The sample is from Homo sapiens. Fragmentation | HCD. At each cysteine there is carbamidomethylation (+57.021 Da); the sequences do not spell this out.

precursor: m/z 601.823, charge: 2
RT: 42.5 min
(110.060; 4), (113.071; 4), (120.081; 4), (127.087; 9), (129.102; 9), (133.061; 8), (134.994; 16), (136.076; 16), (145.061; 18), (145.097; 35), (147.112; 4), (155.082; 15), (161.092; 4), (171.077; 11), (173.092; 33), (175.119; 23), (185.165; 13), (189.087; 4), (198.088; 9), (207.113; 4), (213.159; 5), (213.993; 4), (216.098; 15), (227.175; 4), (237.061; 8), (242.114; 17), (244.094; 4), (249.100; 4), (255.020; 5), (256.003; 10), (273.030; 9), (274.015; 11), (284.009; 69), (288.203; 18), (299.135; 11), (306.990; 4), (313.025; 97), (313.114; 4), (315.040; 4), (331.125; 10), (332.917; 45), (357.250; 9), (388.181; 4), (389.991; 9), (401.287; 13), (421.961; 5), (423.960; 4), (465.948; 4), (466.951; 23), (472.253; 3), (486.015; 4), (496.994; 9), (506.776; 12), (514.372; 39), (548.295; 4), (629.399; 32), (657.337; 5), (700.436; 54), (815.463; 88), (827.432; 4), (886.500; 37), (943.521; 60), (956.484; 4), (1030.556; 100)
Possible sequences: {"ATSGADADLLLR": "firm"}
Molecular formula: C50H87N15O19 | Explained intensity: 59% | Bonds covered: 10 of 11 | From protein: CCR4-NOT transcription complex subunit 1 (CNOT1, A5YKK6) | Residues: 1672-1683 | Protein's organism: Homo sapiens
Fragment assignments:
(110.060; 4) "unknown", (113.071; 4) "unknown", (120.081; 4) "unknown", (127.087; 9) "unknown", (129.102; 9) "unknown", (133.061; 8) "unknown", (134.994; 16) "unknown", (136.076; 16) "unknown", (145.061; 18) "int SG", (145.097; 35) "a2", (147.112; 4) "unknown", (155.082; 15) "b2-H2O", (161.092; 4) "int TS-CO", (171.077; 11) "int TS-H2O", (173.092; 33) "b2", (175.119; 23) "y1", (185.165; 13) "unknown", (189.087; 4) "int TS", (198.088; 9) "int SGA-H2O", (207.113; 4) "unknown", (213.159; 5) "unknown", (213.993; 4) "unknown", (216.098; 15) "int SGA", (227.175; 4) "int LL", (237.061; 8) "unknown", (242.114; 17) "b3-H2O", (244.094; 4) "int GAD", (249.100; 4) "unknown", (255.020; 5) "unknown", (256.003; 10) "unknown", (273.030; 9) "unknown", (274.015; 11) "unknown", (284.009; 69) "unknown", (288.203; 18) "y2", (299.135; 11) "b4-H2O", (306.990; 4) "unknown", (313.025; 97) "unknown", (313.114; 4) "unknown", (315.040; 4) "unknown", (331.125; 10) "int SGAD", (332.917; 45) "unknown", (357.250; 9) "unknown", (388.181; 4) "b5", (389.991; 9) "unknown", (401.287; 13) "y3", (421.961; 5) "unknown", (423.960; 4) "unknown", (465.948; 4) "unknown", (466.951; 23) "unknown", (472.253; 3) "unknown", (486.015; 4) "unknown", (496.994; 9) "unknown", (506.776; 12) "y10-H2O^2", (514.372; 39) "y4", (548.295; 4) "unknown", (629.399; 32) "y5", (657.337; 5) "unknown", (700.436; 54) "y6", (815.463; 88) "y7", (827.432; 4) "unknown", (886.500; 37) "y8", (943.521; 60) "y9", (956.484; 4) "unknown", (1030.556; 100) "y10"